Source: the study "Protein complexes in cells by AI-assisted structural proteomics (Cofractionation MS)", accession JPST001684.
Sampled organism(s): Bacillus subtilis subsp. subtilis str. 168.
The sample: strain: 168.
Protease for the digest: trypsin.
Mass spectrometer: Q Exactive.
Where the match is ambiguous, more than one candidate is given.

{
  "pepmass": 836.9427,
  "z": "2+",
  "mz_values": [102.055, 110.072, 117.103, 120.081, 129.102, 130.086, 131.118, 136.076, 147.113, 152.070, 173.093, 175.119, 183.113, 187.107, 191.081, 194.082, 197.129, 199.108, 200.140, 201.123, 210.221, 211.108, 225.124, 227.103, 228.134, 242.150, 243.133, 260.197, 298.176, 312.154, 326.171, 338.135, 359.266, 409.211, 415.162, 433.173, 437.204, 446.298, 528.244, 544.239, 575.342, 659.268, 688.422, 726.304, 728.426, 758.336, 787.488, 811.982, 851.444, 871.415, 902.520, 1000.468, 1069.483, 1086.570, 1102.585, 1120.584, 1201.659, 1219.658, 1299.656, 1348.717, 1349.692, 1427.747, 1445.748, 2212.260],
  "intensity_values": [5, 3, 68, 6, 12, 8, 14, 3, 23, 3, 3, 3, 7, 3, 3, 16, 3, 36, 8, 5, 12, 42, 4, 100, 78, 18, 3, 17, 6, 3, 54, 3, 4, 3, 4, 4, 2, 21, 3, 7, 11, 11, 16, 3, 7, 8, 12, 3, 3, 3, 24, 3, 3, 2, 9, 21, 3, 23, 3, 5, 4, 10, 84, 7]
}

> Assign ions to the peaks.
y1+ 147.113, y2+ 260.197, y3+ 359.266, y4+ 446.298, y5+ 575.342, y6+ 688.422, y7+ 787.488, y8+ 902.520, y9+ 1120.584, y10+ 1219.658, y11+ 1348.717, y12+ 1445.748, b2+ 228.134, y1-H2O+ 129.102, y1-NH3+ 130.086, y9-H2O+ 1102.585, y10-H2O+ 1201.659, y12-H2O+ 1427.747, b2-NH3+ 211.108, b4-NH3+ 437.204, a2+ 200.140, internal-SV 187.107, internal-PE-CO 199.108, internal-LE-H2O 225.124, internal-PE 227.103, internal-LE 243.133, internal-PEV 326.171, internal-VW(+31.99)D 433.173, internal-PEVW(+31.99) 544.239, internal-PEVW(+31.99)D 659.268, internal-PEVW(+31.99)DV 758.336, imm(E) 102.055

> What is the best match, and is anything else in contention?
1. VQPEVW(+31.99)DVLESVIK (confidence 90%)